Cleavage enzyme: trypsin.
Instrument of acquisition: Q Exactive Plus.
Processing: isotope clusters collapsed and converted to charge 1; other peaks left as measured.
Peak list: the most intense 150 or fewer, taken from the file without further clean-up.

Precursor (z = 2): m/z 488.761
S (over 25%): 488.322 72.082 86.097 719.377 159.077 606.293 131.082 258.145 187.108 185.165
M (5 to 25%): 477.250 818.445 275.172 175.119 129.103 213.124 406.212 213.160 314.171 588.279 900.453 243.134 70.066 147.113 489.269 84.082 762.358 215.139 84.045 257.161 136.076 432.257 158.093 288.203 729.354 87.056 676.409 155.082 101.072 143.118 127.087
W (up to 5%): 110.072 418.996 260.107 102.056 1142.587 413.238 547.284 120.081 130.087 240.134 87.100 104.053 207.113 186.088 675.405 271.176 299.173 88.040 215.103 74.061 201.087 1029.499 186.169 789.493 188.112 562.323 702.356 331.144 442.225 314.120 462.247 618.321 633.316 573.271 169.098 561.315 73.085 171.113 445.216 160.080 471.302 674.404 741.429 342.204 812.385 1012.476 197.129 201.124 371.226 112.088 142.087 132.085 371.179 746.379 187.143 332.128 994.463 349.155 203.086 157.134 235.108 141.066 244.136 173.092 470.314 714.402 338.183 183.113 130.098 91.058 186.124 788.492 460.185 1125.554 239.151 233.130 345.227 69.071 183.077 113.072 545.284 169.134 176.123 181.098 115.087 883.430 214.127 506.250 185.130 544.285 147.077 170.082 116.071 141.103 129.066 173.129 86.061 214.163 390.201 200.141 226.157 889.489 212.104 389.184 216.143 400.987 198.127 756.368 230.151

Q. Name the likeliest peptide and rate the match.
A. SAVIEAMQK (99%)

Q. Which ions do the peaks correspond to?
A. Imm-V 72.082, Imm-V 13C 73.085, Imm-E-18 84.045, Imm-K-17 84.082, Imm-L/I 86.097, Imm-L/I 13C 87.100, Imm-Q 101.072, Imm-E 102.056, Imm-M 104.053, y(1)-18 129.103, y(1)-17 130.087, a(2) 131.082, a(2) 13C 132.085, b(2)-18 141.066, internal-AV-28 143.118, y(1) 147.113, b(2) 159.077, b(2) 13C 160.080, internal-AV 171.113, internal-EA-28 173.092, internal-EA-18 183.077, internal-VI-28 185.165, internal-VI-28 13C 186.169, internal-EA 201.087, internal-AM 203.086, internal-VI 213.160, internal-VI 13C 214.163, internal-IE-28 215.139, internal-IE-28 13C 216.143, a(3) 230.151, b(3)-18 240.134, internal-IE 243.134, internal-IE 13C 244.136, y(2)-18 257.161, b(3) 258.145, internal-MQ 260.107, y(2) 275.172, internal-EAM-18 314.120, internal-IEA 314.171, internal-AMQ 331.144, internal-EAM 332.128, internal-VIE 342.204, b(4) 371.226, y(3)-17 389.184, y(3) 406.212, internal-AVIE 413.238, internal-EAMQ 460.185, y(4) 477.250, y(5)-18 588.279, y(5) 606.293, b(7) 702.356, y(6) 719.377, y(7) 818.445, y(8) 889.489